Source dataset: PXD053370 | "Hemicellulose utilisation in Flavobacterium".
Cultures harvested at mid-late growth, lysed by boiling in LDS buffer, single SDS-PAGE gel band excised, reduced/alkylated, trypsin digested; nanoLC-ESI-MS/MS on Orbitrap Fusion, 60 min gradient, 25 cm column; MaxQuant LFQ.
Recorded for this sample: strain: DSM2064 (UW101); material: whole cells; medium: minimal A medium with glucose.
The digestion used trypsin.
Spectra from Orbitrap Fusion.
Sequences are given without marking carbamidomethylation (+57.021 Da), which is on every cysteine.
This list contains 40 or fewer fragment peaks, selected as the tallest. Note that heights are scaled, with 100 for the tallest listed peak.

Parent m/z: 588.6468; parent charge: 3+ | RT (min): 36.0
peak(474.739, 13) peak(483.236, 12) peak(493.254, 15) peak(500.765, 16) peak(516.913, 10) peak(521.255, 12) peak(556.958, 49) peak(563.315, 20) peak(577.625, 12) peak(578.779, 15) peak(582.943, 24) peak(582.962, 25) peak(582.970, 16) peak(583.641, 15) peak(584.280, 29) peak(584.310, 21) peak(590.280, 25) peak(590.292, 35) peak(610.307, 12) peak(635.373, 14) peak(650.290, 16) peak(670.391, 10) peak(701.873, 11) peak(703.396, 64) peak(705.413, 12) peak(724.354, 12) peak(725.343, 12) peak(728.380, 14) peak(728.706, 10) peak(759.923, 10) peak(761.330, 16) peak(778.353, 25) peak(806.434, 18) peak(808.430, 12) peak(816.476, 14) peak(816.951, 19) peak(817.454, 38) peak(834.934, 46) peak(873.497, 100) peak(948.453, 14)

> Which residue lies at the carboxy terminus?
K = lysine.

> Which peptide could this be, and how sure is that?
MNKFEQLGLNESLLK
How sure: 99%

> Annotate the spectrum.
474.74,b8²⁺
493.25,a4
521.26,b4
582.97,precursor-NH3³⁺
650.29,b5
703.40,y6
759.92,y13²⁺
761.33,b6-NH3
778.35,b6
808.43,y14-NH3²⁺
816.48,y7
816.95,y14²⁺
873.50,y8
948.45,b8

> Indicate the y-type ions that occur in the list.
y6, y7, y8, y13 and y14.

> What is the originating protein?
RNA helicase (NU08_3652, A0A444VUI3, Flavobacterium anhuiense), residues 1 to 15; the same sequence is also encoded elsewhere (other genes: 2).

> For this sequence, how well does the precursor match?
The calculated m/z is 588.6502, so the error is -5.8 ppm.